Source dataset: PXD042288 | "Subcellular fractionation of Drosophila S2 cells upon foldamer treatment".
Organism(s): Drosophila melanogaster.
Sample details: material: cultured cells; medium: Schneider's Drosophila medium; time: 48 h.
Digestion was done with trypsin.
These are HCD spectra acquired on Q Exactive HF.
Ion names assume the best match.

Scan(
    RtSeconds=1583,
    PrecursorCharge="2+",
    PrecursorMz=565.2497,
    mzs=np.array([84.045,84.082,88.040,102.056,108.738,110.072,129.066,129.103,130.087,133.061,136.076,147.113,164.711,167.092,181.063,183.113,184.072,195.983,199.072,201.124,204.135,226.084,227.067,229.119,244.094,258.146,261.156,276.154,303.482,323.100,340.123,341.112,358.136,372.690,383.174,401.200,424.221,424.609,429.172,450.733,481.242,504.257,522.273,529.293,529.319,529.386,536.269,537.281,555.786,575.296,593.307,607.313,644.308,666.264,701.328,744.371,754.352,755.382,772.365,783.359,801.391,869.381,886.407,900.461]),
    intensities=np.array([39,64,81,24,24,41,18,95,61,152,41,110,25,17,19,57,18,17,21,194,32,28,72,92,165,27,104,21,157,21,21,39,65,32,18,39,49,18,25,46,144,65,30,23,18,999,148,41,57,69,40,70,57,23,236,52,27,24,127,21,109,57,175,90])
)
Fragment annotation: 147.113 = y_1 +K, 204.135 = y_2 +G, 261.156 = y_3 +G, 424.221 = y_4 +Y, 481.242 = y_5 +G, 644.308 = y_6 +Y, 701.328 = y_7 +G, 772.365 = y_8 +A, 886.407 = y_9 +N, 244.094 = b_2 +DQ, 358.136 = b_3 +N, 429.172 = b_4 +A, 129.103 = y_1-H2O, 130.087 = y_1-NH3, 869.381 = y_9-NH3, 226.084 = b_2-H2O, 227.067 = b_2-NH3, 340.123 = b_3-H2O, 341.112 = b_3-NH3, 88.040 = a_1, 84.045 = Imm-Q-NH3, 84.082 = Imm-K-NH3, 136.076 = Imm-Y
Match: DQNAGYGYGGK
Est. probability: 0.99
Modified residues: none | Precursor error: +1.1 ppm | Bond coverage: 9 of 10 | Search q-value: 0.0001 | Species: Drosophila melanogaster | Measured neutral mass: 1128.485 Da
Likely interfering peptide: EVVGHAPYEK (2+, m/z 564.79): 229.119 = b_2, 536.269 = y_4, 593.307 = b_6, 607.313 = y_5, 744.371 = y_6, 801.391 = y_7, 900.461 = y_8